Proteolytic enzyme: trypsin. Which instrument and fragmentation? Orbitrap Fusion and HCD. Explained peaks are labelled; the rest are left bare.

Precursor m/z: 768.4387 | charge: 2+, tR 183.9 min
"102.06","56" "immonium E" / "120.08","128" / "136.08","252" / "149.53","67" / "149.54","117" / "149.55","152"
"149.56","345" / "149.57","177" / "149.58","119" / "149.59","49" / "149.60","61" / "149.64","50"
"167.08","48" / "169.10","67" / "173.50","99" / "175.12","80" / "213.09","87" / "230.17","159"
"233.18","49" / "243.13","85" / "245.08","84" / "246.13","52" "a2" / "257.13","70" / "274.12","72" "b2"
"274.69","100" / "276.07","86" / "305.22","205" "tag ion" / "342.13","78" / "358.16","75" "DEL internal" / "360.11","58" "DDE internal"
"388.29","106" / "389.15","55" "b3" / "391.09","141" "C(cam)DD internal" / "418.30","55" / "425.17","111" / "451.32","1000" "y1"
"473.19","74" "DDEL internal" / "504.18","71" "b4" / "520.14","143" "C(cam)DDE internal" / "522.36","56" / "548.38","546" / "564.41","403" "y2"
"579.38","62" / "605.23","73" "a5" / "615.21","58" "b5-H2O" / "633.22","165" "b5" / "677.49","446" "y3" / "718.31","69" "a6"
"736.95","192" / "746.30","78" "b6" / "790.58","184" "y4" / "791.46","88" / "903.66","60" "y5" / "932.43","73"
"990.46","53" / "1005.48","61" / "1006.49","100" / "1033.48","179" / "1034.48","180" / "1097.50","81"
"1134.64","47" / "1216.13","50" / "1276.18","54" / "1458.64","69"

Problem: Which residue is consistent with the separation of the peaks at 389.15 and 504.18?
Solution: A residue mass of 115.03, that of aspartate (D), matches the observed gap of 115.03.

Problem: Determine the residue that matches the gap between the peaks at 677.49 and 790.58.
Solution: Gap: 113.09 | Match: leucine or isoleucine (L/I) | Residue mass: 113.08

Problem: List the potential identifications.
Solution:
1) IC(cam)DDELILIK(tmtpro)	99%

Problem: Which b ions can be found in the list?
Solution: b2, b3, b4, b5 and b6.

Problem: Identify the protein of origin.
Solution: T-complex protein 1 subunit alpha (Tcp1, P11983), residues 356 to 365 (other genes whose proteins hold it: 1).

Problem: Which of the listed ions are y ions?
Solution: y1, y2, y3, y4 and y5.

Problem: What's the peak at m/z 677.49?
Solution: It is y3 at m/z 677.49: the last 3 residues (LIK), charge 1+.